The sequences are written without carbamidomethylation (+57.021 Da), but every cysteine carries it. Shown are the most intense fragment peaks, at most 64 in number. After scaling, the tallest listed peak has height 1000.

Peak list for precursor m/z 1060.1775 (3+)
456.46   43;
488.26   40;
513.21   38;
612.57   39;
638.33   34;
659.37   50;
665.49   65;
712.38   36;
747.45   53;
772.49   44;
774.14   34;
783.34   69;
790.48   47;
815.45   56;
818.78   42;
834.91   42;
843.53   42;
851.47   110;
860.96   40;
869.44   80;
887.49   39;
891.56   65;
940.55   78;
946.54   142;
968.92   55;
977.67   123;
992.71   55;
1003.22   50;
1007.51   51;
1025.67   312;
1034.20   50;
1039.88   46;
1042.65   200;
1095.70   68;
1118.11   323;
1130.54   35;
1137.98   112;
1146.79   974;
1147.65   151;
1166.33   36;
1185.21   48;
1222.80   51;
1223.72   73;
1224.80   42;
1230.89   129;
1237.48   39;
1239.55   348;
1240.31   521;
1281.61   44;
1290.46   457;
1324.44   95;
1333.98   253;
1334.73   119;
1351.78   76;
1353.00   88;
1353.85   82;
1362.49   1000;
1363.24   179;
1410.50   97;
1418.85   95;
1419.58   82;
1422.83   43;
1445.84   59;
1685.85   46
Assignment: VGGEIGSTWGNANNWAAAAQGAGFTVNHTPSK(+8.01), firm, 99%
Chemical formula: C132[13C]6H204N40[15N]2O45
Precursor mass error: -0.0 ppm
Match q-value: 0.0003
Protein: Secretory antigen SsaA (NWMN_2203, A0A0H3KA20)
Protein positions: 77-108
Species: Staphylococcus aureus
Neutral mass: 3177.511 Da
Stretches of unproven order: V1-E4, N11-A12, N13-A17, G21-A22, G23-F24, V26-K32
Fragment annotation: 790.48: y7; 891.56: y8 +T; 1095.70: y10 +GF; 1223.72: y12 +GA; 612.57: y12++; 1351.78: y13 +Q; 1422.83: y14 +A; 747.45: y15++ +A; 1025.67: y20++; 1118.11: y22++ +NA; 1146.79: y23++ +G; 1239.55: y24++ +W; 1290.46: y25++ +T; 1333.98: y26++ +S; 1362.49: y27++ +G; 1418.85: y28++ +I; 946.54: y28+++; 513.21: b6; 887.49: b9 +STW; 1685.85: b17; 843.53: b17++; 1042.65: b22++; 1353.00: y27-H2O++; 1410.50: y28-NH3++; 869.44: b9-H2O; 1137.98: y23-H2O++ or y23-NH3++; 1230.89: y24-H2O++ or y24-NH3++; 1224.80: y12 iso1

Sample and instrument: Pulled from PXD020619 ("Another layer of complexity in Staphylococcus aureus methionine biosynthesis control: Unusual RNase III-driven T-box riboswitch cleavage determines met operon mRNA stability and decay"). Sample species: Staphylococcus aureus subsp. aureus str. Newman. Protease used: trypsin. Fragment m/z values are accurate only to about 0.5.